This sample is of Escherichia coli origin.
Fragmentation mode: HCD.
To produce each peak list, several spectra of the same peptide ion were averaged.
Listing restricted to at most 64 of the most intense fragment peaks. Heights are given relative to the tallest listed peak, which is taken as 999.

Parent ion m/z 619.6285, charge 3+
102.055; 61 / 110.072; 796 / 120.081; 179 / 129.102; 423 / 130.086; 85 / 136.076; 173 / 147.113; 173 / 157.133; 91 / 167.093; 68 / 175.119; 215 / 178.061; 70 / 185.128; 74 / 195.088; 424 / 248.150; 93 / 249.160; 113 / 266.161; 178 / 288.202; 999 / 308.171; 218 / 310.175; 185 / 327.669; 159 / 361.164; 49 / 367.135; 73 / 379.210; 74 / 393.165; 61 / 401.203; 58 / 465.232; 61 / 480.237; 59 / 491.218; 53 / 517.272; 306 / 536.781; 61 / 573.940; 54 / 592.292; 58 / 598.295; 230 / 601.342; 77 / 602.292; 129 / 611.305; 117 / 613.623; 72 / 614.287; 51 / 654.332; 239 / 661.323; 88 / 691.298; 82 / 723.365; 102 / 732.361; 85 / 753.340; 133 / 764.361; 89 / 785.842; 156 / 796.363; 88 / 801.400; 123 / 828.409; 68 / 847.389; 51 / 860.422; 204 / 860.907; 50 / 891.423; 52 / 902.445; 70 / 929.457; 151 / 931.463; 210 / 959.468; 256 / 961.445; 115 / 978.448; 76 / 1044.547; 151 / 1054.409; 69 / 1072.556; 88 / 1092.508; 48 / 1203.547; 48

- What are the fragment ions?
  175.12 y1 | 288.20 y2 | 517.27 y5 | 654.33 y6 | 327.67 y6^2 | 801.40 y7 | 401.20 y7^2 | 902.45 y8 | 959.47 y9 | 480.24 y9^2 | 1072.56 y10 | 536.78 y10^2 | 796.36 y15^2 | 573.94 y16^3 | 266.16 b2 | 393.17 b7^2 | 1203.55 b11 | 592.29 y11-18^2 | 764.36 y15-64^2 | 248.15 b2-18 | 891.42 b9-64 | 598.30 precursor-64^3 | 613.62 precursor-18^3 | 167.09 HG-28 internal | 195.09 HG internal | 367.14 HGGD internal | 102.06 imm(E) | 110.07 imm(H) | 120.08 imm(F)

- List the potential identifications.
  * HKDGM(ox)AEIGTFHGGDLR [99%]